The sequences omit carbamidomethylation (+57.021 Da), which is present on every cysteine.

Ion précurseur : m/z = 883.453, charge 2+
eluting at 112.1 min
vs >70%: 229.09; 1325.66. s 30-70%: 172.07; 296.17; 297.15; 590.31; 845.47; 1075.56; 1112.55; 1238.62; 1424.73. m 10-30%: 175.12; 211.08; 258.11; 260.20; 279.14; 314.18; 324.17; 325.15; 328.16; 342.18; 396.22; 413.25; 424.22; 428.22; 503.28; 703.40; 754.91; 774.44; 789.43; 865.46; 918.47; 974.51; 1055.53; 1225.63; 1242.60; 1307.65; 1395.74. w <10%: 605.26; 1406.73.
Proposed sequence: GNGIVSYTEAALSGGEIK (prob. 0.98)
PTMs: none
Formula: C76H124N20O28
Monoisotopic mass: 1764.8894 Da
Share of listed intensity explained: 64%
Bonds covered: 13 of 17
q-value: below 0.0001
Protein: Peptidoglycan binding domain protein (SPO1354, Q5LTQ9)
Location: 369-386
Protein's organism: Ruegeria pomeroyi
Order taken from the database: G1-N2, G14-E16, I17-K18
Fragment ions: 260.20: y2, 503.28: y5, 590.31: y6, 703.40: y7, 774.44: y8, 845.47: y9, 974.51: y10, 1075.56: y11, 1238.62: y12, 1325.66: y13, 1424.73: y14, 172.07: b2, 229.09: b3, 342.18: b4, 1307.65: y13-18, 211.08: b3-18, 324.17: b4-18, 325.15: b4-17, 424.22: b5-17, 314.18: a4

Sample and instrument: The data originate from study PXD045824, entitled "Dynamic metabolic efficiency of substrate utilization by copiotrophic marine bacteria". Species listed for the study: Alteromonas macleodii and Ruegeria pomeroyi DSS-3. Digest: trypsin. The spectra were recorded on Orbitrap Fusion.